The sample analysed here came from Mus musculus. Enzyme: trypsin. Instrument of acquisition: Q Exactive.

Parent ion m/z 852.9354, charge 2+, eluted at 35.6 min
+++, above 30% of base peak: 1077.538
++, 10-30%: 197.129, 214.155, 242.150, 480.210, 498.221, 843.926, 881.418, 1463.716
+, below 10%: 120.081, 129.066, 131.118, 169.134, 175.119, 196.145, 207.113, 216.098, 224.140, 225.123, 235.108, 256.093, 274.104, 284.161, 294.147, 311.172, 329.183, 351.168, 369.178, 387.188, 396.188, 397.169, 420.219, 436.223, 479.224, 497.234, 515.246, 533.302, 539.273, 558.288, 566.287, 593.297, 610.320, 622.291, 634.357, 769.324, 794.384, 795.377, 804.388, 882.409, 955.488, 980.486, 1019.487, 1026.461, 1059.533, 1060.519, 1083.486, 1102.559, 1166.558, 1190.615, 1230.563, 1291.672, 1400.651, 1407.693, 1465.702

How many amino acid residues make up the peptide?
The peptide has 16 residues.

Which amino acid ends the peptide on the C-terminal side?
It is arginine (R).

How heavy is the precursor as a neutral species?
The calculation (m/z − 1.00728) × 2 returns 1703.856 Da.

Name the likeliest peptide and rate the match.
QIGDTLPVSC[+57.0215]TISASR, secure, 99%

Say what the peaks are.
internal-PV-CO	169.134
y1	175.119
internal-PV	197.129
a2	214.155
b2-H2O	224.140
b2-NH3	225.123
b2	242.150
internal-GDT-H2O	256.093
internal-GDT	274.104
internal-PVS	284.161
internal-IGDT	387.188
b4-H2O	396.188
b4-NH3	397.169
y4	420.219
b5-H2O	497.234
b5-NH3	498.221
b5	515.246
y5	533.302
y10++	539.273
b6-H2O	610.320
y6	634.357
y7	794.384
prec-H2O++	843.926
y8	881.418
y9	980.486
y10-H2O	1059.533
y10-NH3	1060.519
y10	1077.538
y11	1190.615
y12	1291.672
y14	1463.716

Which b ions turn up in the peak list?
b2 and b5.